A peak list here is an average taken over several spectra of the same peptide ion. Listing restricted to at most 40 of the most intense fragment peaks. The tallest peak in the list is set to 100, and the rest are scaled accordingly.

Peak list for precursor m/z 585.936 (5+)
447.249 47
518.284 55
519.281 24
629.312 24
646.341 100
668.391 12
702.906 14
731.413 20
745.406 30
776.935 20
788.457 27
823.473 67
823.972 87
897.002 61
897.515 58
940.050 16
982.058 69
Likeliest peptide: LQLAEIKHARLAMVAFLGFAVQAAATGK
Est. probability: 90%
Elemental formula: C134H221N37O34S | Calculated monoisotopic mass: 2924.6422 Da | Bond coverage: 8 of 27 | Residues the ladder does not order: L1-I6, K7-A15, L17-G18, F19-A20, A24-K28
Peak annotations: y7+ 646.341 | b15++ 13C 823.972 | b18++ 982.058 | b15++ 823.473 | b16++ 897.002 | b16++ 13C 897.515 | y6+ 518.284 | y5+ 447.249 | y8+ 745.406 | y6+ 13C 519.281 | y7-NH3+ 629.312 | b6+ 668.391

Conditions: Organism: Zea mays. The fragments were produced by CID.